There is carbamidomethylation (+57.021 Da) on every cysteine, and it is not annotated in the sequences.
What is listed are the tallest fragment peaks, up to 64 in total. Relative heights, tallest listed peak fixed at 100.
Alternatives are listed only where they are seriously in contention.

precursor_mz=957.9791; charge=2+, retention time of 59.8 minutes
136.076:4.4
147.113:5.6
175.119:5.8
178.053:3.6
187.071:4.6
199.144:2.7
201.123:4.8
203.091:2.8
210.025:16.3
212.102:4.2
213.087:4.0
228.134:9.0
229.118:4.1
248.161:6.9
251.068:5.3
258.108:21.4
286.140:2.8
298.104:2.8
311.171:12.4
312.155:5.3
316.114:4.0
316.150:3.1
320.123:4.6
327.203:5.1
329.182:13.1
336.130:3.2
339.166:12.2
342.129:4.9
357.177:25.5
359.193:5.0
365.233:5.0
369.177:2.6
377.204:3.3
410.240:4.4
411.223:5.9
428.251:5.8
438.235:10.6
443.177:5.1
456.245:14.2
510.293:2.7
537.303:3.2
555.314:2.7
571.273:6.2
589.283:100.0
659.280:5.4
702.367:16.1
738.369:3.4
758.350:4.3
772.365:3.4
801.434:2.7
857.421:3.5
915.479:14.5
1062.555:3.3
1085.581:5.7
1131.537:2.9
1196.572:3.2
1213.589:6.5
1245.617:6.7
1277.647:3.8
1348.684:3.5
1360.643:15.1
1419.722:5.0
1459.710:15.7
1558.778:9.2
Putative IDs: {"EGAVVVDCGINVIPDETK": 0.99}
Chemical formula: C81H135N21O30S; Calculated monoisotopic mass: 1913.9404 Da; Precursor mass error: +1.7 ppm; Bond coverage: 14 of 17; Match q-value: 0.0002; Protein match: C-1-tetrahydrofolate synthase, cytoplasmic (PLOB_00007383, A0ABN8QP83); Precursor neutral mass: 1913.944 Da; Residues the ladder does not order: E1-G2, G9-I10, P14-D15
Fragment matches: [(589.283, "y5"), (357.177, "b4"), (258.108, "b3"), (702.367, "y6"), (1459.710, "y13"), (1360.643, "y12"), (915.479, "y8"), (456.245, "b5"), (329.182, "a4"), (339.166, "b4-H2O"), (438.235, "b5-H2O"), (1558.778, "y14"), (228.134, "int(IN)"), (248.161, "y2"), (1245.617, "y11"), (1213.589, "b12"), (571.273, "y5-H2O"), (428.251, "a5"), (1085.581, "y10"), (147.113, "y1"), (443.177, "int(PDET)"), (327.203, "int(INV)"), (359.193, "y3-H2O"), (342.129, "int(PDE)"), (187.071, "b2"), (213.087, "int(PD)"), (377.204, "y3"), (1196.572, "b12-NH3"), (537.303, "b6-H2O"), (801.434, "y7"), (555.314, "b6"), (199.144, "int(VV)")]

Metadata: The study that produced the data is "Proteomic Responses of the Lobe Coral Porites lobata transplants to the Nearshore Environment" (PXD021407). In terms of species, the sample is from Porites lobata. Recorded for this sample: material: coral fragment; extract: host S9 post-mitochondrial protein fraction, tryptic digest. Proteolysis: trypsin. Data were collected with HCD fragmentation on Q Exactive.